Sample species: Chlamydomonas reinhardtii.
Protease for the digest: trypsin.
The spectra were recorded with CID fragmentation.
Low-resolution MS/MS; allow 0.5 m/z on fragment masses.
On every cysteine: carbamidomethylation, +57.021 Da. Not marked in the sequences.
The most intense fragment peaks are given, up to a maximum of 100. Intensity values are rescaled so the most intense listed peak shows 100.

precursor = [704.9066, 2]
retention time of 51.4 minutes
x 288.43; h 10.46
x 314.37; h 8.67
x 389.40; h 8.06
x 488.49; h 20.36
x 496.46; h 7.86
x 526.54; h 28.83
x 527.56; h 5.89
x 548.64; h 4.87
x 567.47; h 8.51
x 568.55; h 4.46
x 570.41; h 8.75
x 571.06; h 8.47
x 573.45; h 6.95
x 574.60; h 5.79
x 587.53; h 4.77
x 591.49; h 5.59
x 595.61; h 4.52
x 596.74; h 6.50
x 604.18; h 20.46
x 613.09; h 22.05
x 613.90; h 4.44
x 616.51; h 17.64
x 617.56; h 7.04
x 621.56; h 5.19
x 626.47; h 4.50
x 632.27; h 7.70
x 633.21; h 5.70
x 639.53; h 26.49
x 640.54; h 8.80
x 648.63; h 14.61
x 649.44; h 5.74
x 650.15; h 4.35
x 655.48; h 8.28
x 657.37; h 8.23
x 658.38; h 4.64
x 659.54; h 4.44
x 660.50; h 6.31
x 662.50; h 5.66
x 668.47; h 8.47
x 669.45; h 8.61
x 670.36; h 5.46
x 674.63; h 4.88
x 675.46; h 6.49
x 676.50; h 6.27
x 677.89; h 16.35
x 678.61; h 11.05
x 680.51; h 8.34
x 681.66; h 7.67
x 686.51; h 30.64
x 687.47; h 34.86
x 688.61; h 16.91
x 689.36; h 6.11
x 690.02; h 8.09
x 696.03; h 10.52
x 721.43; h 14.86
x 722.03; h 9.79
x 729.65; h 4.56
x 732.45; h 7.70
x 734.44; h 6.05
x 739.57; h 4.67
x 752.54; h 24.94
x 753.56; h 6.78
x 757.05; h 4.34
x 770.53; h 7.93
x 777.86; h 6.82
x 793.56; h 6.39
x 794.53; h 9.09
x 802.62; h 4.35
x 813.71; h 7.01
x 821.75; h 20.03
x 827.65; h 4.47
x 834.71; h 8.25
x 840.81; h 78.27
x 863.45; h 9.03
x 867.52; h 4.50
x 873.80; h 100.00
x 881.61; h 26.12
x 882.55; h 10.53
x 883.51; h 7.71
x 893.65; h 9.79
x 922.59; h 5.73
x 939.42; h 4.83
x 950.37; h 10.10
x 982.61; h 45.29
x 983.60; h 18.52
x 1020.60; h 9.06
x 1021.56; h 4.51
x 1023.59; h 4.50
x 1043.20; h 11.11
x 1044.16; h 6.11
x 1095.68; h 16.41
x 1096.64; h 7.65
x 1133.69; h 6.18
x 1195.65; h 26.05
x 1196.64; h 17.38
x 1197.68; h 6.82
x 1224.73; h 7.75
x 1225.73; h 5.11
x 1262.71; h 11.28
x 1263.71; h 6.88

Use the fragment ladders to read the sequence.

Neutral precursor mass: 1407.799 Da, from m/z 704.9066 at charge 2+.

With water plus a proton (19.018) as the starting point, the y ladder from the C-terminus reads:
y 389.40: +370.38 = a stretch of undetermined residues
y 639.53: +250.13 = a gap that fits H + L/I, or S + Y (order open)
y 752.54: +113.01 = L/I
y 881.61: +129.07 = E
y 982.61: +101.00 = T
y 1095.68: +113.07 = L/I
y 1224.73: +129.05 = E
Between the last y ion and the whole peptide (MH+): 184.08 = a gap that fits A + L/I, or P + S (order open)

We read the b series from the N-terminus, starting from a proton (1.007):
b 314.37: +313.36 = a stretch of undetermined residues
b 657.37: +343.00 = a stretch of undetermined residues
b 770.53: +113.16 = L/I
b 1020.60: +250.07 = a gap that fits H + L/I, or S + Y (order open)
b 1133.69: +113.09 = L/I
b 1262.71: +129.02 = E
What remains between the final b ion and the whole peptide (MH+, less water)? 128.09 = K/Q

Reading, N- to C-terminus: <184.08>ELTEL<250.07>LE(K/Q) (unresolved stretches are given as masses). Leu and Ile weigh the same, so both are written L.

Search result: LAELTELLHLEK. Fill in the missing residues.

184.08: LA, 184.121 by calculation
250.07: LH, 250.143 by calculation
Peptide mass: 1407.797 Da (calculated).

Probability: 99%
Marked peaks:
b3	314.37
y3	389.40
b10++	567.47
y10++	613.09
y5	639.53
y5 isotope	640.54
y11++	648.63
b6	657.37
b6 isotope	658.38
p-H2O++	696.03
y6-H2O	734.44
y6	752.54
y6 isotope	753.56
b7	770.53
y7	881.61
y7 isotope	882.55
y8	982.61
y8 isotope	983.60
b9	1020.60
b9 isotope	1021.56
y9	1095.68
y9 isotope	1096.64
b10	1133.69
y10	1224.73
y10 isotope	1225.73
b11	1262.71
b11 isotope	1263.71